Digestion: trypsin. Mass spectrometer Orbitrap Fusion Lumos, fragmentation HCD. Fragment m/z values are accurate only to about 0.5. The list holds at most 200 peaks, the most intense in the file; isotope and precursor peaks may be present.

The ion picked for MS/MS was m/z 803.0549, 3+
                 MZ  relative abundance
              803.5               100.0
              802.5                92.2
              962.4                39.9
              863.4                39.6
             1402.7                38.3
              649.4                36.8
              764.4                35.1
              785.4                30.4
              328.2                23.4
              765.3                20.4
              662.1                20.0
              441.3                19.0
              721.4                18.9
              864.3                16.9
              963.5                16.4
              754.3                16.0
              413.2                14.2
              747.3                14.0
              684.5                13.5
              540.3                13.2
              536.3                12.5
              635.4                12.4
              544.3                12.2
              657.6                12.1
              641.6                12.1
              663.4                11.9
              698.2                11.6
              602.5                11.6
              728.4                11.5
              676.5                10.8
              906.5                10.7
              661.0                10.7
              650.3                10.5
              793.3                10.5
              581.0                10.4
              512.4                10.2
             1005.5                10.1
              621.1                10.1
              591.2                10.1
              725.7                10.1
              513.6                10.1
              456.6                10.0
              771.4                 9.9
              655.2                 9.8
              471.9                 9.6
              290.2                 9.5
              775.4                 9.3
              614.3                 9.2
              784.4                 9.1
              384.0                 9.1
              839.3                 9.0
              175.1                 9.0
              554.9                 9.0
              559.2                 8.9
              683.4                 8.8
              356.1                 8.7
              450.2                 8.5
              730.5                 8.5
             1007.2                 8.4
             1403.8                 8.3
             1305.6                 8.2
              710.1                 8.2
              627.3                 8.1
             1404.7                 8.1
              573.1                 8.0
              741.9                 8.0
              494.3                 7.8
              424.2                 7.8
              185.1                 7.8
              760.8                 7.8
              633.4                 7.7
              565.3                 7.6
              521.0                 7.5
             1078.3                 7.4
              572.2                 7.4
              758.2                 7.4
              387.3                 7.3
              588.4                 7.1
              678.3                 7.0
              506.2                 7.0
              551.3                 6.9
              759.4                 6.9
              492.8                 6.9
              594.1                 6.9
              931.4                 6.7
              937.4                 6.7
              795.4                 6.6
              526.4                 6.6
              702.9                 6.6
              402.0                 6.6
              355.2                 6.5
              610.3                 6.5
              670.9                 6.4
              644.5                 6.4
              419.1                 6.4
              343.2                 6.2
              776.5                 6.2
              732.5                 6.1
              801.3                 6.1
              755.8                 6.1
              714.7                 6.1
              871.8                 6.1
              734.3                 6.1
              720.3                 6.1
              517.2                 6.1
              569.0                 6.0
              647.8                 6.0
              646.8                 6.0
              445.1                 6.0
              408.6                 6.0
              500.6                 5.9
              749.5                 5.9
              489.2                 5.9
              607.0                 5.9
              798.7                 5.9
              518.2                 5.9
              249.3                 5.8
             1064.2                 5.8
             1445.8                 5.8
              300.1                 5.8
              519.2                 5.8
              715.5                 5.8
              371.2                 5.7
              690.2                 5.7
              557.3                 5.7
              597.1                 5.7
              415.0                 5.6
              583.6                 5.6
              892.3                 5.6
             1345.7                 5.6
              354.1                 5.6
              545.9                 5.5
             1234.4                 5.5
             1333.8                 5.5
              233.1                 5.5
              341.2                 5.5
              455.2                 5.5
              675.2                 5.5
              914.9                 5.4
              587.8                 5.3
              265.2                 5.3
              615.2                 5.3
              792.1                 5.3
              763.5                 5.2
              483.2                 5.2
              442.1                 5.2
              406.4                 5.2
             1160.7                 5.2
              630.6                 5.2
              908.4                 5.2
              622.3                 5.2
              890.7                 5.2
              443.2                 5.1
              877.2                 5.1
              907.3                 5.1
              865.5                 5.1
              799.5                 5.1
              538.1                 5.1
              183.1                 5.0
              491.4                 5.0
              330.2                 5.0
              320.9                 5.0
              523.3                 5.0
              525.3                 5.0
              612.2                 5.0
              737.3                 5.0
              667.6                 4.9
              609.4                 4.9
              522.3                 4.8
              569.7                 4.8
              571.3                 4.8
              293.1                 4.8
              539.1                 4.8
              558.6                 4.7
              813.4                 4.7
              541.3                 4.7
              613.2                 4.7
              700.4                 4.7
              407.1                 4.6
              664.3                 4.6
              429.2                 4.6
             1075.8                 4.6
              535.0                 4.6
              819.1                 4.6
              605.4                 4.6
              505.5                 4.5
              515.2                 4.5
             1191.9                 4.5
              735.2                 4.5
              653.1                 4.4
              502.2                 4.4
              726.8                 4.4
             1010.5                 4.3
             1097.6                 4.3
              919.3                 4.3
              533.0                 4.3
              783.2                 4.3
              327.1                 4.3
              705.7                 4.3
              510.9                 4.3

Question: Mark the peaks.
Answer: 175.1 y1 | 265.2 a2 | 290.2 y2 | 293.1 b2 | 419.1 y3 | 424.2 b3 | 609.4 b11 2+ | 649.4 y5 | 650.3 y5 isotope | 747.3 y6-NH3 | 764.4 y6 | 765.3 y6 isotope | 775.4 b7-H2O | 793.3 b7 | 863.4 y7 | 864.3 y7 isotope | 906.5 b8 | 962.4 y8 | 963.5 y8 isotope | 1005.5 b9 | 1305.6 y11 | 1402.7 y12 | 1403.8 y12 isotope | 1445.8 b13

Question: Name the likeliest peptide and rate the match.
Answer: EYMAQGLLVPDDLVVDMVEDR
Probability: 99%

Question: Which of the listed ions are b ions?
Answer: b2, b3, b7, b8, b9, b11 and b13.

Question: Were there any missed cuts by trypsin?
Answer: No site was missed.